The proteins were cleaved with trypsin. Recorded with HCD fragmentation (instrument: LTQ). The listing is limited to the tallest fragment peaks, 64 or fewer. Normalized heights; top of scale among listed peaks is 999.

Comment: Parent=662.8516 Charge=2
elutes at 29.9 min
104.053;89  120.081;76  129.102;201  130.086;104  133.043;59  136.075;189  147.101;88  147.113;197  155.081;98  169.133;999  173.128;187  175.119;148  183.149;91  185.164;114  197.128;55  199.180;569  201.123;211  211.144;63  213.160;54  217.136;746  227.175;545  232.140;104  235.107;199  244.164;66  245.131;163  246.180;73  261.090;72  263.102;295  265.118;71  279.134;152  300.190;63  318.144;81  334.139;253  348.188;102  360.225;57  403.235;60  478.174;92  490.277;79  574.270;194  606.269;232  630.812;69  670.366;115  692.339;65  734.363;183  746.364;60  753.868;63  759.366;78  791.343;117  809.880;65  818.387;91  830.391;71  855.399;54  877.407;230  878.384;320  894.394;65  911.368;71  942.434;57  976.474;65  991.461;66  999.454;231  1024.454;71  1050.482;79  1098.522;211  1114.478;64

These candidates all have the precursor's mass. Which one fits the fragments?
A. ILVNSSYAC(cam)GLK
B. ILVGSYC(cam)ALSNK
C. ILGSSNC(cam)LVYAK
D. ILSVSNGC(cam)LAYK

Option B.

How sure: 99%
Assignments:
y(1): 147.113
y(3): 348.188
y(6): 692.339
y(7): 855.399
y(8): 942.434
y(9): 999.454
y(10): 1098.522
b(2): 227.175
y(1)-H2O: 129.102
y(1)-NH3: 130.086
a(2): 199.180
imm(C(cam)): 133.043
imm(Y): 136.075